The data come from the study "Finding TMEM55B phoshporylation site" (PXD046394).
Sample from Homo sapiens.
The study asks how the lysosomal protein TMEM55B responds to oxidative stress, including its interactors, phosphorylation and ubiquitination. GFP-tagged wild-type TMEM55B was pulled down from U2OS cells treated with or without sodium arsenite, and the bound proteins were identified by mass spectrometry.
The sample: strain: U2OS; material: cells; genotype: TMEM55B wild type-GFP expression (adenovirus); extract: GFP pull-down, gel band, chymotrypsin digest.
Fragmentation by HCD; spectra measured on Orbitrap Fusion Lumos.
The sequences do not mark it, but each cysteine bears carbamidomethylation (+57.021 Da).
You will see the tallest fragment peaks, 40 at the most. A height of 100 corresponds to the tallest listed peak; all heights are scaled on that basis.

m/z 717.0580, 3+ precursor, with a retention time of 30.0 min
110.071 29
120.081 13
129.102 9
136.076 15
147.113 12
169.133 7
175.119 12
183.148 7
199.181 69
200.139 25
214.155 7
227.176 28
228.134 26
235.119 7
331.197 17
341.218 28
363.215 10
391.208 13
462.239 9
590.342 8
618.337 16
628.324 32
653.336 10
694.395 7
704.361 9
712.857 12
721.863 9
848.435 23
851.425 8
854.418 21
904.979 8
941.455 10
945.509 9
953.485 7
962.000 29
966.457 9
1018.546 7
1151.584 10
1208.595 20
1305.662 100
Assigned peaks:
m/z 110.071: immonium H
m/z 199.181: a2
m/z 200.139: IN-CO internal
m/z 227.176: b2
m/z 228.134: IN internal
m/z 235.119: HP internal
m/z 341.218: b3
m/z 628.324: y6
m/z 712.857: y14-H2O++
m/z 721.863: y14++
m/z 848.435: y17++
m/z 854.418: y8
m/z 904.979: y18++
m/z 941.455: y9
m/z 953.485: y19-NH3++
m/z 962.000: y19++
m/z 1018.546: y20++
m/z 1151.584: y11
m/z 1208.595: y12
m/z 1305.662: y13
Sequence: IINLGPVHPGPLSPEPQPMGV
ID confidence: good
PTMs: none | Explained intensity: 71% | Cleavages seen: 11 of 20 | Taxon: Homo sapiens | Observed mass: 2148.152 Da | Order taken from the database: G5-V7, P11-L12, P14-E15, P16-V21